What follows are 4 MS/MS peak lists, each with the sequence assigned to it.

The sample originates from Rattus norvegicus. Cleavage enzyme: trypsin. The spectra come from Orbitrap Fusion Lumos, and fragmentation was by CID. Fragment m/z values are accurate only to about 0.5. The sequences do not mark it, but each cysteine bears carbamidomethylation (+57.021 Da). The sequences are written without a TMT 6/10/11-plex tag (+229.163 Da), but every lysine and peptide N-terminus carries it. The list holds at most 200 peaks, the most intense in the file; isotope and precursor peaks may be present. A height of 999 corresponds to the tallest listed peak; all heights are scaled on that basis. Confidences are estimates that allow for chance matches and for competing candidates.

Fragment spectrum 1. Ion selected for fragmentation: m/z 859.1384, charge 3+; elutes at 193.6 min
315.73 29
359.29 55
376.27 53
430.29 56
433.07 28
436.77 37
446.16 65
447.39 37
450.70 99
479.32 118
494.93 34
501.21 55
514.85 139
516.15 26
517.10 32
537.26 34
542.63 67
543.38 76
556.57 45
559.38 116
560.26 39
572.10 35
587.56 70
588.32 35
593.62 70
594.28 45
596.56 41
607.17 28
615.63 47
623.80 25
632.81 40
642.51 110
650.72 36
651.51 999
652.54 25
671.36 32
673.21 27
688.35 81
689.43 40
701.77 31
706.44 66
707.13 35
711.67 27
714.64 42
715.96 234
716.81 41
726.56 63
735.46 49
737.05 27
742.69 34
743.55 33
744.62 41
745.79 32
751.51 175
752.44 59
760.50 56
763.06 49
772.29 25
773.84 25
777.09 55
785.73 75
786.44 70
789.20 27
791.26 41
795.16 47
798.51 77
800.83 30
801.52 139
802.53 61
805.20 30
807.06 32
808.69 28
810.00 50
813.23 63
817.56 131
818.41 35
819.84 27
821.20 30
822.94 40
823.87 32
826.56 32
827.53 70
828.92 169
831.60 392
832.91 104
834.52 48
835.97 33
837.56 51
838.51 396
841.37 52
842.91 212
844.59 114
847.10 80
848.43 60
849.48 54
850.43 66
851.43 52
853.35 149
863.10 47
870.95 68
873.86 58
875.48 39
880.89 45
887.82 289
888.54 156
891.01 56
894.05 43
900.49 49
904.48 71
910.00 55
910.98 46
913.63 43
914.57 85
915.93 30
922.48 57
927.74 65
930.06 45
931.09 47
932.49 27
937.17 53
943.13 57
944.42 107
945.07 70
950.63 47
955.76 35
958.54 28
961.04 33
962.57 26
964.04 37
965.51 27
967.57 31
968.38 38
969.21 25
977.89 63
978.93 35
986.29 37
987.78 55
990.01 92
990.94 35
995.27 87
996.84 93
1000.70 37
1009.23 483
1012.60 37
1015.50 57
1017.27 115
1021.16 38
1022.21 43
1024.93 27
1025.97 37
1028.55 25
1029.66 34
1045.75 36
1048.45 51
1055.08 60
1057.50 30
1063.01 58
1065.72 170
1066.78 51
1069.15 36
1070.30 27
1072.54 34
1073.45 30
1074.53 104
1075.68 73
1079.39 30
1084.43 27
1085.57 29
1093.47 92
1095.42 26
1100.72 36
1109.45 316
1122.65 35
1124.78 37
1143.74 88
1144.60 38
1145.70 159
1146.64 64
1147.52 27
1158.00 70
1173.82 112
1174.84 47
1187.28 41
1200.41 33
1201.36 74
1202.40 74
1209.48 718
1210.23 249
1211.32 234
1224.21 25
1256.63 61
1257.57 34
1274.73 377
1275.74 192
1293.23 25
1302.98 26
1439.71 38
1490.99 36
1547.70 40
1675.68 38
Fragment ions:
mz,ion
559.38,y5
688.35,y6 +E
801.52,y7 +I
914.57,y8 +L
1074.53,y9 +C
1145.70,y10 +A
1274.73,y11 +E
838.51,y16++
1017.27,y17++ +K
1109.45,y19++ +AI
359.29,b1 +E
430.29,b2 +A
450.70,b4++ +IK
479.32,b5++ +G
514.85,b6++ +A
651.51,b9++ +GTD
715.96,b10++ +E
751.51,b11++ +A
831.60,b12++ +C
887.82,b13++ +L
944.42,b14++ +I
1009.23,b15++ +E
1065.72,b16++ +I
853.35,precursor-H2O+++
560.26,y5 M+1
689.43,y6 M+1
802.53,y7 M+1
1075.68,y9 M+1
1146.64,y10 M+1
1275.74,y11 M+1
ID: EAIKGAGTDEACLIEILASR 0.99
Mass error: -6.2 ppm
Bond coverage: 14 of 19
Neutral mass: 2574.393 Da
Residues the ladder does not order: G7-D9, L17-R20

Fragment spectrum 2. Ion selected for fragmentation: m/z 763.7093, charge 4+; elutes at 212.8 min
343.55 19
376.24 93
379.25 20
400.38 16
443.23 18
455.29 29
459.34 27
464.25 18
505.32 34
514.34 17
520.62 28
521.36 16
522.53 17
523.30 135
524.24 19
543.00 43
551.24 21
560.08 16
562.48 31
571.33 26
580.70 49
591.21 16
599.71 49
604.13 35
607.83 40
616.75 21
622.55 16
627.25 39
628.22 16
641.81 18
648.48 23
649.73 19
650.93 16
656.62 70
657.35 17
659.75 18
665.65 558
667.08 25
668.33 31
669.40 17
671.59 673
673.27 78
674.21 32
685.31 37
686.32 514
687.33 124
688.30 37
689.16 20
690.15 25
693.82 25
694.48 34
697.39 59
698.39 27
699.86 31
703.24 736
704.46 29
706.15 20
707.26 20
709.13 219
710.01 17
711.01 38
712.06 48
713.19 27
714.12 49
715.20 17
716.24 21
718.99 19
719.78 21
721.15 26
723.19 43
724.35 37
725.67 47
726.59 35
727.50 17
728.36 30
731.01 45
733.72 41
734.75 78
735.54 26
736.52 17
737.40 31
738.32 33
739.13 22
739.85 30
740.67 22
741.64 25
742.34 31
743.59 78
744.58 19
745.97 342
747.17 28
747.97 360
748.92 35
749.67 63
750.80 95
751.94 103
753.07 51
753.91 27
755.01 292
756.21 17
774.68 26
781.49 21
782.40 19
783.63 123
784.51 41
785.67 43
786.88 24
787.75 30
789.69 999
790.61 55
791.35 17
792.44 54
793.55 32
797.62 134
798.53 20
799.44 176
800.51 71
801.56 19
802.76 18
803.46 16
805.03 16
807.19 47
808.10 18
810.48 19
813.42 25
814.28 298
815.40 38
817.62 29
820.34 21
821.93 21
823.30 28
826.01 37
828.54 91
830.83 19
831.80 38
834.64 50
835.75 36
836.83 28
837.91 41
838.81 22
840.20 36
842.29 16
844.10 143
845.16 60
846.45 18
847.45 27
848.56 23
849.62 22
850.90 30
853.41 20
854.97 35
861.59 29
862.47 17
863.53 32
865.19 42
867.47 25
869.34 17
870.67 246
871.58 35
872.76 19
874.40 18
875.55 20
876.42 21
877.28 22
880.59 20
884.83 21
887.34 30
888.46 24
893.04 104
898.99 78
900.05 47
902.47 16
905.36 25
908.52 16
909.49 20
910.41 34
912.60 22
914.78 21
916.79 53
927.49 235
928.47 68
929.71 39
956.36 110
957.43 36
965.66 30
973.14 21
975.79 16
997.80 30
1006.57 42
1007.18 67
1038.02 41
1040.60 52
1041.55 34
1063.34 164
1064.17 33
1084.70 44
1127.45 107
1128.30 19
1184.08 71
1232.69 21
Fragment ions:
mz,ion
376.24,y1 +K
523.30,y2 +M(+15.99)
686.32,y3 +Y
799.44,y4 +I
927.49,y5 +Q
1040.60,y6 +L
709.13,b10++
814.28,b12++ +PI
870.67,b13++ +I
956.36,b15++ +GN
1063.34,b17++ +TL
1127.45,b18++ +Q
524.24,y2 M+1
687.33,y3 M+1
800.51,y4 M+1
928.47,y5 M+1
1041.55,y6 M+1
ID: GKLPPGPTPLPIIGNTLQIYM(+15.99)K 0.99
Mass error: -3.1 ppm
Bond coverage: 10 of 21
Neutral mass: 3050.808 Da
Residues the ladder does not order: G1-L10, P11-I12, G14-N15

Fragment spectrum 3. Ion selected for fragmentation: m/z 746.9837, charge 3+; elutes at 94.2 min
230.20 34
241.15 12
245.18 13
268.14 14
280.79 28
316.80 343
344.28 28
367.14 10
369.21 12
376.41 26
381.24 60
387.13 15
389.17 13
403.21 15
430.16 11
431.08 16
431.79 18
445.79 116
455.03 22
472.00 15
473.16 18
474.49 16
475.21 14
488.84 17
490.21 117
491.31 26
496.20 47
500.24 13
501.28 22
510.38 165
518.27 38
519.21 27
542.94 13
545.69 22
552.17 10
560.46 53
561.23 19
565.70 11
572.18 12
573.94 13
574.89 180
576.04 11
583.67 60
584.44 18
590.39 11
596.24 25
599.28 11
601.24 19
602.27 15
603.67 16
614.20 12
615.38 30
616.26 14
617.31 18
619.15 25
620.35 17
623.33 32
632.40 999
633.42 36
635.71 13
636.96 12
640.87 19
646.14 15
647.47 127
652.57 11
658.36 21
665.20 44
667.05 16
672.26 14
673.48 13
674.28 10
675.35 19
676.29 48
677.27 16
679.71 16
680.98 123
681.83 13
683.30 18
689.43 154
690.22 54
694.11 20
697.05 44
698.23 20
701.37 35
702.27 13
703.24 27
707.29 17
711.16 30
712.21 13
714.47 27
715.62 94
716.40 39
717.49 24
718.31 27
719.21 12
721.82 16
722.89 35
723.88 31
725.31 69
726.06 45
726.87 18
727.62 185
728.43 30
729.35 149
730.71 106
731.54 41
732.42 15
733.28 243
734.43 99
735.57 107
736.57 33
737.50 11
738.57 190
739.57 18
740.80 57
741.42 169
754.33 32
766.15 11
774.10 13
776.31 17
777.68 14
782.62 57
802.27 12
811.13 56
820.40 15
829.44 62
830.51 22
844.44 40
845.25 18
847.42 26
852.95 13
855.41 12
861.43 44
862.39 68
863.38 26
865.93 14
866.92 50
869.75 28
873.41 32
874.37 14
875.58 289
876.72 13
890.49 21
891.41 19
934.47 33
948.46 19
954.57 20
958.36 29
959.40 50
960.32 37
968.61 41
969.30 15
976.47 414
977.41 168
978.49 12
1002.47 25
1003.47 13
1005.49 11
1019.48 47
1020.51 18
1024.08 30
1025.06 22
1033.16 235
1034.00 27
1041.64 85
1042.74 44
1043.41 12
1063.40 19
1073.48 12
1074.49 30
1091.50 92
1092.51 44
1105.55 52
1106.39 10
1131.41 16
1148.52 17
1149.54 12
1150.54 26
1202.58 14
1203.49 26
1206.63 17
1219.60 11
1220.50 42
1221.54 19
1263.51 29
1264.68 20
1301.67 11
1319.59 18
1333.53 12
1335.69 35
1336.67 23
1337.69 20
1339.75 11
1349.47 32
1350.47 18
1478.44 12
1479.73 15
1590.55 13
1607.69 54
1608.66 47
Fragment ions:
mz,ion
490.21,y3 +WER
676.29,y5 +GE
733.28,y6 +G
862.39,y7 +E
976.47,y8 +N
1091.50,y9 +D
1220.50,y10 +E
1607.69,y13 +EEE
316.80,b3++ +RMD
381.24,b4++ +E
890.49,b5 +E
445.79,b5++
1019.48,b6 +E
510.38,b6++
574.89,b7++ +E
1263.51,b8 +D
689.43,b9++ +N
875.58,b13++
968.61,b14++ +W
1033.16,b15++ +E
658.36,y5-H2O
844.44,y7-H2O
1074.49,y9-NH3
615.38,b3-NH3
873.41,b5-NH3
1002.47,b6-NH3
632.40,b3 or b8++
741.42,precursor-H2O+++
491.31,y3 M+1
616.26,b3-NH3 M+1
677.27,y5 M+1
734.43,y6 M+1
845.25,y7-H2O M+1
863.38,y7 M+1
874.37,b5-NH3 M+1
977.41,y8 M+1
1003.47,b6-NH3 M+1
1020.51,b6 M+1
1092.51,y9 M+1
1221.54,y10 M+1
1264.68,b8 M+1
1608.66,y13 M+1
ID: RMDEEEEDNEGGEWER 0.99
Mass error: -1.8 ppm
Bond coverage: 12 of 15
Neutral mass: 2237.929 Da
Residues the ladder does not order: R1-D3, G12-E13

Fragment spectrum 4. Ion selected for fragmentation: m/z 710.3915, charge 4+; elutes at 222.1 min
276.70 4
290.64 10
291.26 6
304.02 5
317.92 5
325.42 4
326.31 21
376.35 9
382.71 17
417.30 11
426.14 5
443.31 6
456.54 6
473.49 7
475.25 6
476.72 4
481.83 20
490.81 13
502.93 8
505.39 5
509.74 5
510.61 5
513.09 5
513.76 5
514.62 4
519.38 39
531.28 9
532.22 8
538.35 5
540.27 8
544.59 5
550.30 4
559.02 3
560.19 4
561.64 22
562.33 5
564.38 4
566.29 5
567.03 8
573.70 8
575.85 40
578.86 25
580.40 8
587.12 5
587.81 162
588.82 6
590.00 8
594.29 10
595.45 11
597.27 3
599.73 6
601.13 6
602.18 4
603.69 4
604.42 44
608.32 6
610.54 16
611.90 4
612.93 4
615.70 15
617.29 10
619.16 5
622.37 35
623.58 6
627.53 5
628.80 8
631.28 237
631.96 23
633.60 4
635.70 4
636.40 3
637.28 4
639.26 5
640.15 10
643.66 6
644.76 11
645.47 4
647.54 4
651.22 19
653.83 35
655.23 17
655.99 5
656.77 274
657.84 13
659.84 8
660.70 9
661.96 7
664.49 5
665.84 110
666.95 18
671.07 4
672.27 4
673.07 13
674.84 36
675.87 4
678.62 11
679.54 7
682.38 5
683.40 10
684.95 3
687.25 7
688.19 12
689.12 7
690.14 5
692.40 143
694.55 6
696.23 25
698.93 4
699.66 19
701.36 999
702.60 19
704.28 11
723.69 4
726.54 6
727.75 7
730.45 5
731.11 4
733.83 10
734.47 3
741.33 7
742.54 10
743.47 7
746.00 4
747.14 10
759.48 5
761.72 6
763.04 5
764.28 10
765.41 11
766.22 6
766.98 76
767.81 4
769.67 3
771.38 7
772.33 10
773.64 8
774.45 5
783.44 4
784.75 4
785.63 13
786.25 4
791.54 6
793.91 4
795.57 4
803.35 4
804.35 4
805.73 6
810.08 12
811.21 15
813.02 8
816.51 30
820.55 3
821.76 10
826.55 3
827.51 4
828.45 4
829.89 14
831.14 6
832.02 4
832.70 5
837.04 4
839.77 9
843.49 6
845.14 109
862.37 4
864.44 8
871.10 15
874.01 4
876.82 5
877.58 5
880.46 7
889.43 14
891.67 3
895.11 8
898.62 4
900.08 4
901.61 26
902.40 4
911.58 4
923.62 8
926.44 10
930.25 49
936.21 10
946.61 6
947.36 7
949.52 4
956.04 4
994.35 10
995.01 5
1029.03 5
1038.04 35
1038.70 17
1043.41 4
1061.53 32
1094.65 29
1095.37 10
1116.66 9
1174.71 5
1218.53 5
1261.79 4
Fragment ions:
mz,ion
674.84,y9++
766.98,y11++ +IA
816.51,y12++ +V
845.14,y13++ +G
901.61,y14++ +L
930.25,y15++ +G
1038.04,y17++ +SE
692.40,y17+++
1094.65,y18++ +L
326.31,b4++
519.38,b8++
575.85,b9++ +L
604.42,b10++ +G
653.83,b11++ +V
665.84,y9-H2O++
701.36,b12-H2O++
ID: VNHALSEGLGVIACIGEKLDER 0.90
Mass error: -3.7 ppm
Bond coverage: 8 of 21
Neutral mass: 2837.537 Da
Residues the ladder does not order: V1-A4, S6-E7, I12-A13, C14-R22